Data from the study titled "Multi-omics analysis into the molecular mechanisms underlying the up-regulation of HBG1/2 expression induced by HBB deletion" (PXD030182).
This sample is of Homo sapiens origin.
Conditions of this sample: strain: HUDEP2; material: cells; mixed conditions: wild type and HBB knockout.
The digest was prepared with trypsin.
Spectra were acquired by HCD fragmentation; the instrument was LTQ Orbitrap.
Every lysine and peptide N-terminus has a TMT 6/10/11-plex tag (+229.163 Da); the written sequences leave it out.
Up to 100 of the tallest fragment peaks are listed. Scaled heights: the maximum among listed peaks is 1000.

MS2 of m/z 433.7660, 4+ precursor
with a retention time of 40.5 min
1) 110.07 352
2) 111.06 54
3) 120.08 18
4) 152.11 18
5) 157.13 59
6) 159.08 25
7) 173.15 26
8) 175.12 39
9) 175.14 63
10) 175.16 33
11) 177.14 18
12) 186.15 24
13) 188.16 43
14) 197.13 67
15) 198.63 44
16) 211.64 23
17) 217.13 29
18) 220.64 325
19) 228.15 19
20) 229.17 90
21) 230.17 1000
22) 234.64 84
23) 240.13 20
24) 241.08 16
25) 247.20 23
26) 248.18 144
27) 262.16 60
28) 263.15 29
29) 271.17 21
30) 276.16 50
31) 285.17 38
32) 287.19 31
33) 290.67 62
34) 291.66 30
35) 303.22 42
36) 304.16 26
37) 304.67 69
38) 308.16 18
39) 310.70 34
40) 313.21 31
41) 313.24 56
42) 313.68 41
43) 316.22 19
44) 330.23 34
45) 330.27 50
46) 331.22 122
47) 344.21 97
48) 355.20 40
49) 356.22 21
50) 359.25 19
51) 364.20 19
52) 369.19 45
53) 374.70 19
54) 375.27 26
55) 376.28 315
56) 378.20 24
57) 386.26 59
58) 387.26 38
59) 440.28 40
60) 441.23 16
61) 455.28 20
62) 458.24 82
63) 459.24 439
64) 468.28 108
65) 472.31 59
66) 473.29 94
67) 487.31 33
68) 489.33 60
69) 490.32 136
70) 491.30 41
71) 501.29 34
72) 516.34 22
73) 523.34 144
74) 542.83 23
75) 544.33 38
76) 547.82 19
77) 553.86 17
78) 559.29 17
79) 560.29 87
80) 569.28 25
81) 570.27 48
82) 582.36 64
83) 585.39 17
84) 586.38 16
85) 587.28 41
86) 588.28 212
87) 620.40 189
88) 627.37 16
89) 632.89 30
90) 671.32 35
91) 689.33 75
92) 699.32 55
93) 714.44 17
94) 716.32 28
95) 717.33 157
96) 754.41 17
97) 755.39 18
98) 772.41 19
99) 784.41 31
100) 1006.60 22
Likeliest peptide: THTGEKPFK
How sure: 99%
Modified residues: only the fixed ones | Theoretical neutral mass: 1731.0288 Da | Error: +3.5 ppm | Neutral mass: 1731.035 Da | Stretches of unproven order: none
Peaks accounted for: y1 (376.28); y2 (523.34); y3 (620.40); y3²⁺ (310.70); y4²⁺ (489.33); y5²⁺ (553.86); y6²⁺ (582.36); y7²⁺ (632.89); b1 (331.22); b2 (468.28); b2²⁺ (234.64); b3²⁺ (285.17); b4²⁺ (313.68); b5 (755.39); b5²⁺ (378.20); y1-NH3 (359.25); b3-H2O²⁺ (276.16); b4-H2O²⁺ (304.67); b5-H2O²⁺ (369.19); b6-H2O²⁺ (547.82); a1 (303.22); a2 (440.28); int. GEK (544.33); immonium H (110.07); immonium F (120.08); cleaved tag (230.17)